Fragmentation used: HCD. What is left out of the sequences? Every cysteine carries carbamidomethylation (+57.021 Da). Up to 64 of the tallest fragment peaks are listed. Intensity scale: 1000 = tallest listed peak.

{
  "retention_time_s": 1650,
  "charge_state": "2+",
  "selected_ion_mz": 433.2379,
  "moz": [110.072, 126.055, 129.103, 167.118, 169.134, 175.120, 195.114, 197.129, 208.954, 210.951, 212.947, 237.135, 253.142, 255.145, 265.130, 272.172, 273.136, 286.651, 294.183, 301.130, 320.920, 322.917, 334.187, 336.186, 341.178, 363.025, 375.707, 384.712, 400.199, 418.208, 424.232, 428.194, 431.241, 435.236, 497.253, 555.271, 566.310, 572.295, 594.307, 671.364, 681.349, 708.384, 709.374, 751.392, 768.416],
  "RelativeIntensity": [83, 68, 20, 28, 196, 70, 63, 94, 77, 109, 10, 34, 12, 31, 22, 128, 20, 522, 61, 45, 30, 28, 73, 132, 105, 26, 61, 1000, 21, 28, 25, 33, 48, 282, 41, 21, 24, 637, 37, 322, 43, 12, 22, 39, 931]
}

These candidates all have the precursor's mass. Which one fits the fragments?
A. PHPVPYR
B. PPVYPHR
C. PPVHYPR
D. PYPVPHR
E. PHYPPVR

C, i.e. PPVHYPR. Matched b and y ion counts: 5 for A, 9 for B, 13 for C, 3 for D and 3 for E.

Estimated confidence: almost certain
Fragment matches: 175.120: y1; 272.172: y2; 435.236: y3; 572.295: y4; 286.651: y4^2+; 671.364: y5; 336.186: y5^2+; 768.416: y6; 384.712: y6^2+; 195.114: b2; 294.183: b3; 431.241: b4; 594.307: b5; 255.145: y2-NH3; 418.208: y3-NH3; 555.271: y4-NH3; 751.392: y6-NH3; 167.118: a2; 566.310: a5; 424.232: prec-H2O^2+; 169.134: internal-PV-CO; 197.129: internal-PV; 237.135: internal-VH; 273.136: internal-HY-CO; 301.130: internal-HY; 334.187: internal-PVH; 400.199: internal-VHY; 497.253: internal-PVHY; 110.072: imm H